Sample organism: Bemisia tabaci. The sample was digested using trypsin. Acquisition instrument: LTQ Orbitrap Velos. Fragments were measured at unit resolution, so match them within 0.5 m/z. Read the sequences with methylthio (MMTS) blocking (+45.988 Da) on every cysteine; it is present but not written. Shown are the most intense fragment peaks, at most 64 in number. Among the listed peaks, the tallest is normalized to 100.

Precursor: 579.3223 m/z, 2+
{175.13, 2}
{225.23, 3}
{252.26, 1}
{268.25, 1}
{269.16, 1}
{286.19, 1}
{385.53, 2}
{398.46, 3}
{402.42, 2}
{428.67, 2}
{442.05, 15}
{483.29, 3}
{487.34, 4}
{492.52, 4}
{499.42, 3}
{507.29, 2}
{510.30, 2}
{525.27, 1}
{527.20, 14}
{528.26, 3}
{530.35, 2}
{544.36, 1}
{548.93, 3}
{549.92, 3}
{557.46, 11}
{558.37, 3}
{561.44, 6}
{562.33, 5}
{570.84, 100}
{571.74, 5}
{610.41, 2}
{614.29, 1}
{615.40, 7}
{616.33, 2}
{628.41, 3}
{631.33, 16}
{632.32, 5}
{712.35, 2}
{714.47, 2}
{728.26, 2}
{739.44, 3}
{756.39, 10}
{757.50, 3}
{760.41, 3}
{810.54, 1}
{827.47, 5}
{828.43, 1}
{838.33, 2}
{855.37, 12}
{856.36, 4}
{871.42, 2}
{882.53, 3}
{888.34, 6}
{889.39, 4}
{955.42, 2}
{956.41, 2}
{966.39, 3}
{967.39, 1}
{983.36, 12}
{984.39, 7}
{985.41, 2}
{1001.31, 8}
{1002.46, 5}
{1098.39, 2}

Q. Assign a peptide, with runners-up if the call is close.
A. RLQETQVQR
How sure: 0.99

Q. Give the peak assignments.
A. 175.13 is y1 | 510.30 is b4-NH3 | 527.20 is b4 | 528.26 is b4 isotope | 628.41 is b5 | 631.33 is y5 | 632.32 is y5 isotope | 739.44 is b6-NH3 | 756.39 is b6 | 757.50 is b6 isotope | 760.41 is y6 | 827.47 is a7 | 838.33 is b7-NH3 | 855.37 is b7 | 856.36 is b7 isotope | 871.42 is y7-NH3 | 888.34 is y7 | 889.39 is y7 isotope | 955.42 is a8 | 966.39 is b8-NH3 | 967.39 is b8-NH3 isotope | 983.36 is b8 | 1001.31 is y8 | 1002.46 is y8 isotope

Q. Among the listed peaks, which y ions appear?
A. y1, y5, y6, y7 and y8.